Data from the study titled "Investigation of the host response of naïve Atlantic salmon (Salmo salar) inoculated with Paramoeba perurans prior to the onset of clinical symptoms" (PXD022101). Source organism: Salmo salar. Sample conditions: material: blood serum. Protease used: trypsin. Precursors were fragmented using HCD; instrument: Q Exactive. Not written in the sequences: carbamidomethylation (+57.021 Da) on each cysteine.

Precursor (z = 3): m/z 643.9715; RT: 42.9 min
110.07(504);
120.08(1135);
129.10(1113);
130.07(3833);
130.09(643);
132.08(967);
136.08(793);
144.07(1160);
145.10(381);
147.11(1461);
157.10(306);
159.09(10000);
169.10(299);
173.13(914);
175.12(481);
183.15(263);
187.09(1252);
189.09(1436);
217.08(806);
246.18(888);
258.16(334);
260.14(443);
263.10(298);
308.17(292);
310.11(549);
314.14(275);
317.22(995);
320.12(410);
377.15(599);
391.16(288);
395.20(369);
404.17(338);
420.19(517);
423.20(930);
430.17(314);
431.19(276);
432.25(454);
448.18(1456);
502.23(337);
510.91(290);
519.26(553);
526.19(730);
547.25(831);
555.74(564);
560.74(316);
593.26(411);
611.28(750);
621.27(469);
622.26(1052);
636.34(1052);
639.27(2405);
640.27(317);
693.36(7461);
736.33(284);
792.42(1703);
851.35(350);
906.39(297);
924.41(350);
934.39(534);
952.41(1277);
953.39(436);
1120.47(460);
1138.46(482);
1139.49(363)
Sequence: DTN(deam)GHLPDTWVGGFDAVK (0.95)
Mods: deamidation on N3
Chemical formula: C86H124N22O29
Calculated monoisotopic mass: 1928.8905 Da
Cleavages seen: 13 of 17
Stretches of unproven order: D1-T2, N3-H5, G13-F14
Fragment assignments:
147.11 → y1
246.18 → y2
317.22 → y3
432.25 → y4
636.34 → y6
693.36 → y7
792.42 → y8
217.08 → b2
526.19 → b5
639.27 → b6
736.33 → b7
851.35 → b8
952.41 → b9
129.10 → y1-H2O
130.09 → y1-NH3
621.27 → b6-H2O
934.39 → b9-H2O
1120.47 → b10-H2O
560.74 → b10-H2O++
189.09 → a2
611.28 → a6
924.41 → a9
157.10 → int. VG
263.10 → int. FD
308.17 → int. GHL
310.11 → int. N(deam)GH
320.12 → int. GFD
377.15 → int. GGFD
391.16 → int. GFDA
423.20 → int. N(deam)GHL
502.23 → int. DTWV
110.07 → imm(H)
120.08 → imm(F)
159.09 → imm(W)